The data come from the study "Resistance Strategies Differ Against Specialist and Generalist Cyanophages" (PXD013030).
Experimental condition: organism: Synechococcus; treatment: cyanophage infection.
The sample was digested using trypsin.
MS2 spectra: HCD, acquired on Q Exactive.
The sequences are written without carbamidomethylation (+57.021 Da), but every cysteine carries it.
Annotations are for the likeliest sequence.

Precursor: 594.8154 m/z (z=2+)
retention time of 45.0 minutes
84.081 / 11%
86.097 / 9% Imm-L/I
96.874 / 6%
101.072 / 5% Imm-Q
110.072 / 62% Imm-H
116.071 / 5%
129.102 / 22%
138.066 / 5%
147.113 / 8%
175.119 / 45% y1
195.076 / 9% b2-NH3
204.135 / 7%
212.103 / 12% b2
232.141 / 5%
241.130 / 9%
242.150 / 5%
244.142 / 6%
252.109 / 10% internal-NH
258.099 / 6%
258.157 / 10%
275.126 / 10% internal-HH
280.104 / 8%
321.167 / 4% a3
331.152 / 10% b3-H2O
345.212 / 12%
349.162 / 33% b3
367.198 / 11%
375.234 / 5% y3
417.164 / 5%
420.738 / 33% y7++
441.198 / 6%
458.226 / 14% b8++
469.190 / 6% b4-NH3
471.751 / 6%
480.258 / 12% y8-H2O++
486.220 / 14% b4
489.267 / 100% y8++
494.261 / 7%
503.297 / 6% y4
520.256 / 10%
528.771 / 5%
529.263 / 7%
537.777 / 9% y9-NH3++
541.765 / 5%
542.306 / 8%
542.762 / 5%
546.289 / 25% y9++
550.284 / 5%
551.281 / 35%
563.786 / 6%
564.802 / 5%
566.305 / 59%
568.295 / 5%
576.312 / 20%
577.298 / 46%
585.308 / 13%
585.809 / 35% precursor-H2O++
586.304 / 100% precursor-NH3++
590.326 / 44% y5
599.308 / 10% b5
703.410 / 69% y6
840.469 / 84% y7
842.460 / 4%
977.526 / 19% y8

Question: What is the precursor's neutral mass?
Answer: M = (m/z − 1.00728) × 2 = 1187.616 Da.

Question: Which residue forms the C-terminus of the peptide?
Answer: Arginine, i.e. R.

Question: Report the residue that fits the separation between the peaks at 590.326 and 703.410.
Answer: It works out to 113.084, which fits leucine or isoleucine (L/I) (residue mass 113.084).

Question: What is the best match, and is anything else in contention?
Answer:
1. PNHHLSQTVR (99%)

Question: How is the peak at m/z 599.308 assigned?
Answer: Identity of m/z 599.308: b5 - the first 5 residues (PNHHL), charge 1+.

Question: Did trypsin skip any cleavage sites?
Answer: None were missed.

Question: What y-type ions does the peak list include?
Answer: y1, y3, y4, y5, y6, y7, y8 and y9.

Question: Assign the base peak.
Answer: At m/z 586.304 the ion is precursor-NH3++, which denotes the whole peptide after loss of ammonia.